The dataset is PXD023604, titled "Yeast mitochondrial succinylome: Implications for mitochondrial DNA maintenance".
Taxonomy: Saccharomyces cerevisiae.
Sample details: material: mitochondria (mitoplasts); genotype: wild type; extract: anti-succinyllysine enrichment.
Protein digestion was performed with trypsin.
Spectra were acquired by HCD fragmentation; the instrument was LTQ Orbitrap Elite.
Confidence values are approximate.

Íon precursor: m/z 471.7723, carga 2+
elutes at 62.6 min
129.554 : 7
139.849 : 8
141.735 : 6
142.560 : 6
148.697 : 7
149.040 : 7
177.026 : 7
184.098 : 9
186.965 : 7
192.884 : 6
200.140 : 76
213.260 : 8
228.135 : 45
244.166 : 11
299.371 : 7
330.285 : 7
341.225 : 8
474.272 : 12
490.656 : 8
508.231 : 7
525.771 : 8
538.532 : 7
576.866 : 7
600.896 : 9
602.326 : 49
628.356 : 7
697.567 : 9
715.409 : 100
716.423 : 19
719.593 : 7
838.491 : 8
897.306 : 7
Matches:
1. NIIQAK[Succinyl]R - 80%
Assigned peaks:
* 474.272 = y(3) +AK[Succinyl]R
* 602.326 = y(4) +Q
* 715.409 = y(5) +I
* 228.135 = b(2) +NI
* 341.225 = b(3) +I
* 200.140 = a(2)